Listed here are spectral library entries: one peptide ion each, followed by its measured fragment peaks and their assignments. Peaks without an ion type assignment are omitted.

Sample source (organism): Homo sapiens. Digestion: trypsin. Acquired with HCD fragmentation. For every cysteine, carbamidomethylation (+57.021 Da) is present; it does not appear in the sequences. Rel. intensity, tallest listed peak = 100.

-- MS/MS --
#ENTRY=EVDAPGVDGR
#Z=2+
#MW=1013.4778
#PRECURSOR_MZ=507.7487
155.083,"1" [int(PG)]
159.078,"1" [int(DA-CO)]
175.121,"5" [y1]
187.073,"1" [int(DA)]
187.110,"7" [int(VD-CO)]
201.125,"31" [a2]
211.110,"17" [b2-H2O]
215.104,"1" [int(VD)]
229.120,"6" [b2]
232.143,"24" [y2]
254.153,"1" [int(PGV)]
300.662,"30" [y6²⁺]
326.138,"35" [b3-H2O]
329.150,"2" [int(GVDG)]
344.148,"8" [b3]
347.171,"9" [y3]
369.181,"7" [int(PGVD)]
397.176,"3" [b4-H2O]
446.238,"3" [y4]
503.262,"14" [y5]
582.307,"1" [y6-H2O]
583.293,"3" [y6-NH3]
600.316,"100" [y6]
653.338,"1" [y7-H2O]
671.355,"19" [y7]
786.382,"36" [y8]
Certainty: very high